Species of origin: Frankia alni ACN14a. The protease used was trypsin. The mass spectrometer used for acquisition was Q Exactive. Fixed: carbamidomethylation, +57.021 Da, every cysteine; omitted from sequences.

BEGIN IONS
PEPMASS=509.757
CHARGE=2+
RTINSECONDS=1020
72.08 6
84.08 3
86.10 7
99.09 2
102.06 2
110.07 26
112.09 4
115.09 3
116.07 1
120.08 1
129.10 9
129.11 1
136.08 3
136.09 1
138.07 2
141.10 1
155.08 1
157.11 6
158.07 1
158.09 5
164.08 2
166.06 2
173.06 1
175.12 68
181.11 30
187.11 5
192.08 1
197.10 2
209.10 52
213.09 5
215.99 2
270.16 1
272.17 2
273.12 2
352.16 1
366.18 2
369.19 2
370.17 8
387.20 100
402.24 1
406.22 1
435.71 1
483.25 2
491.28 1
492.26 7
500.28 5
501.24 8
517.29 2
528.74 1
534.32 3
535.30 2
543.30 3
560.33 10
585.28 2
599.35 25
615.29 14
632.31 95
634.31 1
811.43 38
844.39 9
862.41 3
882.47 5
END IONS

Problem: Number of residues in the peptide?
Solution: Peptide length = 9 residues.

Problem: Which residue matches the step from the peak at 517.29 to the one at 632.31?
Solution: The interval measures 115.02 and matches aspartate (D), residue mass 115.03.

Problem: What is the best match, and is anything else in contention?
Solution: {"RGFVGDPDR": "99%"}

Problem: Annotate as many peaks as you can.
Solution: y3 (387.20), b6 (632.31), y1 (175.12), b6-NH3 (615.29), b8 (844.39), y3-NH3 (370.17), prec-NH3^2 (501.24), y1-H2O (157.11), immonium V (72.08), internal DP (213.09), y1-NH3 (158.09), immonium R-NH3 (112.09), y8 (862.41), y3-H2O (369.19), b5 (517.29), y2-NH3 (273.12), b2-NH3 (197.10), internal GD (173.06), a1 (129.11), immonium F (120.08)
Probably co-isolated: HAPDVPVER, 2+, precursor 510.27. Ions: b2 (209.10), y4 (500.28), y5 (599.35), y7 (811.43), y8 (882.47)